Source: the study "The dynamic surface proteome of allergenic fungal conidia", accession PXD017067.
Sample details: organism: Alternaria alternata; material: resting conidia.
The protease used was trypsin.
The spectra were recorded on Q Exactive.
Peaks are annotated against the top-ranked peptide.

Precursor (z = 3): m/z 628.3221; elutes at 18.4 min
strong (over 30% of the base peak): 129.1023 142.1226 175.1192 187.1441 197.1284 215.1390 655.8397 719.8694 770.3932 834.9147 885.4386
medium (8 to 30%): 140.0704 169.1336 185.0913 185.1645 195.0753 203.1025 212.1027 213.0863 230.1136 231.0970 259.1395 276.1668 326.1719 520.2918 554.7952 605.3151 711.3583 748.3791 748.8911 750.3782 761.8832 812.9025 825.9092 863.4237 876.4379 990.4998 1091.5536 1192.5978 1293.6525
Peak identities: 175.1192: y1+ | 185.0913: internal TT-H2O | 187.1441: a2+ | 197.1284: b2-H2O+ | 203.1025: internal TT | 212.1027: internal TQ-H2O | 213.0863: internal TE-H2O | 215.1390: b2+ | 230.1136: internal TQ | 231.0970: internal TE | 259.1395: y2-NH3+ | 276.1668: y2+ | 326.1719: b3-H2O+ | 520.2918: y4+ | 554.7952: y9++ | 605.3151: y10++ | 655.8397: y11++ | 711.3583: y12-NH3++ | 719.8694: y12++ | 750.3782: y6+ | 761.8832: y13-NH3++ | 770.3932: y13++ | 825.9092: y14-H2O++ | 834.9147: y14++ | 876.4379: b8+ | 885.4386: y15++ | 990.4998: y8-NH3+ | 1091.5536: y9-NH3+ | 1192.5978: y10-NH3+ | 1293.6525: y11-NH3+
Top hit: ITETQTTTTRTEIMTR
Match confidence: very high, 99%
Mods: none | Formula: C76H135N23O30S | Mass error: -1.1 ppm | Matched intensity: 82% | Cleavages seen: 12 of 15 | Precursor neutral mass: 1881.944 Da